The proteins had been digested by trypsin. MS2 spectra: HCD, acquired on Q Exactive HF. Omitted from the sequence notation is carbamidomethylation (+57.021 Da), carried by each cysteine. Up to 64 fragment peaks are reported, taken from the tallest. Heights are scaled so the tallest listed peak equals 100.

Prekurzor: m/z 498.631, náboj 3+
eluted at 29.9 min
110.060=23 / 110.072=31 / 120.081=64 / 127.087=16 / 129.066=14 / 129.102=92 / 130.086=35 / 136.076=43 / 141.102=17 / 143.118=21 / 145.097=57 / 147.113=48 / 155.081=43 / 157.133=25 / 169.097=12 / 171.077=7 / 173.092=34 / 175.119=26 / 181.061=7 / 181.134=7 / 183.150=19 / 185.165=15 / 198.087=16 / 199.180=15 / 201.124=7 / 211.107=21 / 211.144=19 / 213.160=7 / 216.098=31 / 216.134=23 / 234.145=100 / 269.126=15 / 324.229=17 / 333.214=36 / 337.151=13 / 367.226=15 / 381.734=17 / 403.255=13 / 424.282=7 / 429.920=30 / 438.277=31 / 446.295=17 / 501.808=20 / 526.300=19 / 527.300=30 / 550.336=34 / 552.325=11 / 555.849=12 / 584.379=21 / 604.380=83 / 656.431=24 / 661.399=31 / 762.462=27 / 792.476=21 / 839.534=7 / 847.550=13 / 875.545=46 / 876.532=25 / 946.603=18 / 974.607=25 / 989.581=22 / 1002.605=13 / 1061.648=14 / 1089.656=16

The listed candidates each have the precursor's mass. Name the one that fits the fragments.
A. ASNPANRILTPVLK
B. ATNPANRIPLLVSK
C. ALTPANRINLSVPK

Which one? B, ATNPANRIPLLVSK.

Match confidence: near certain, 99%
Identified fragments: 129.102 (y1-H2O); 130.086 (y1-NH3); 145.097 (a2); 147.113 (y1); 155.081 (b2-H2O); 173.092 (b2); 216.134 (y2-H2O); 234.145 (y2); 269.126 (b3-H2O); 324.229 (IPL internal); 333.214 (y3); 403.255 (y11+++); 446.295 (y4); 552.325 (PANRI internal); 555.849 (y10++); 604.380 (y11++); 656.431 (y6); 661.399 (y12++)